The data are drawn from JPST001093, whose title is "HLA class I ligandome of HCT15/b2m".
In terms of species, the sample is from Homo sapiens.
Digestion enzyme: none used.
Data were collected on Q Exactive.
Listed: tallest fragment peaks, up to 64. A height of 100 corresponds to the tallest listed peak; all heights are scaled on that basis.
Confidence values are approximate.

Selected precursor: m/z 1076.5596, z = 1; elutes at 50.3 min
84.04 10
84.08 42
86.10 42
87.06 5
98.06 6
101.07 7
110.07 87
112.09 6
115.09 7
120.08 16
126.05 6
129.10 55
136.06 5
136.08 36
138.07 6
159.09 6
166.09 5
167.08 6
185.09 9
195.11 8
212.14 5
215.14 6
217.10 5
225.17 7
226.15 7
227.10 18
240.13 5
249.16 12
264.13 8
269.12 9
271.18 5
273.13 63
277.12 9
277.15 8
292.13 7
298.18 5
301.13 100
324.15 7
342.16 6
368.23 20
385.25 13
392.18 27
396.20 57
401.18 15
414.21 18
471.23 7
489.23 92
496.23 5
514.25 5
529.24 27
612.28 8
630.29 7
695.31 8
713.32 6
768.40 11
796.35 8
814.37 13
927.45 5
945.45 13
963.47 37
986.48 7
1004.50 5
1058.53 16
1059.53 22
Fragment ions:
b2 301.13
b3 414.21
b4 529.24
b5 630.29
b5-H2O 612.28
b6-H2O 713.32
b7-H2O 814.37
b8-H2O 927.45
a2 273.13
precursor-NH3 1059.53
int(TL) 215.14
int(YL-CO) 249.16
int(YL) 277.15
int(YLD) 392.18
imm(L/I) 86.10
imm(H) 110.07
imm(Y) 136.08
Best candidate: HYLDTTTLI, probability 99%
Molecular formula: C49H77N11O16
Monoisotopic mass: 1075.5550 Da
Error: -2.5 ppm
Explained intensity: 44%
Observed mass: 1075.552 Da
Stretches of unproven order: H1-Y2, T6-I9